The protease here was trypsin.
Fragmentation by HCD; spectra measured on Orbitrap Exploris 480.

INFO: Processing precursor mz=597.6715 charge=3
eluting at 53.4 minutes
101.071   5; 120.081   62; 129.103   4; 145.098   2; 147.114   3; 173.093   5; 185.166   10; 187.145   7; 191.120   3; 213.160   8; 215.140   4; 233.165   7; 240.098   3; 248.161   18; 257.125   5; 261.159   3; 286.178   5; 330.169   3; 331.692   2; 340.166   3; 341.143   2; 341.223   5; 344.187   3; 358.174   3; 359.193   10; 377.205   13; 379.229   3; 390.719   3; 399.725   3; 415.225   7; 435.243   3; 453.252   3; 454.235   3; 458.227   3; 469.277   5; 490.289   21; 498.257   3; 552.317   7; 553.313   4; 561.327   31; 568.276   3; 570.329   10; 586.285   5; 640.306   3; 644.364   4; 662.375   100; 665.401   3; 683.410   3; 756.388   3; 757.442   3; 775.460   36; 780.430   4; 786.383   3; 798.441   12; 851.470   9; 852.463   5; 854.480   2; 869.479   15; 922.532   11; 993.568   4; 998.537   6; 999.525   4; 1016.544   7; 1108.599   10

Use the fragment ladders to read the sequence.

From precursor m/z 597.6715 and charge 3+, the neutral mass comes to 1789.993 Da.

With water plus a proton (19.018) as the starting point, the y ladder from the C-terminus reads:
y1 147.114: +128.096 = K
y2 248.161: +101.047 = T
y3 377.205: +129.044 = E
y4 490.289: +113.084 = L/I
y5 561.327: +71.038 = A
y6 662.375: +101.048 = T
y7 775.460: +113.085 = L/I
y8 922.532: +147.072 = F
y9 993.568: +71.036 = A
y10 1108.599: +115.031 = D
MH+ exceeds the last y ion by 682.40, corresponding to an unassigned stretch

We read the b series from the N-terminus, starting from a proton (1.007):
b2 213.160: +212.153 = possibly L/I + V
b3 341.223: +128.063 = Q
b4 469.277: +128.054 = Q
b5 570.329: +101.052 = T
b6 683.410: +113.081 = L/I
b7 798.441: +115.031 = D
b8 869.479: +71.038 = A
b9 1016.544: +147.065 = F

Reading, N- to C-terminus: [gap 212.153]QQTLDAFLTALETK (unresolved stretches are given as masses). Mass does not tell L from I, so L stands for either.

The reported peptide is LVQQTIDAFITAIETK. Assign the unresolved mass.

LV weighs 212.152, for the gap of 212.153.
Calculated mass 1789.983 Da; observed 1789.993 Da.

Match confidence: high
Annotation: Imm-Q (101.07); Imm-F (120.08); y1-H2O (129.10); int TA-CO (145.10); y1 (147.11); int TA (173.09); a2 (185.17); int TI-CO (187.15); b2 (213.16); int TI (215.14); int FI-CO (233.17); y2 (248.16); int QQ (257.13); int FI (261.16); int ITA (286.18); int TID (330.17); y6(2+) (331.69); int QQT-H2O (340.17); b3 (341.22); int QQT (358.17); y3-H2O (359.19); y3 (377.21); y7-H2O(2+) (379.23); y8-NH3(2+) (453.25); int QTID (458.23); b4 (469.28); y4 (490.29); b5-H2O (552.32); y5 (561.33); b5 (570.33); y6-H2O (644.36); y6 (662.38); b6-H2O (665.40); b6 (683.41); y7-H2O (757.44); y7 (775.46); b7-H2O (780.43); b7 (798.44); b8-H2O (851.47); b8 (869.48); y8 (922.53); y9 (993.57); b9-H2O (998.54); b9-NH3 (999.53); b9 (1016.54); y10 (1108.60)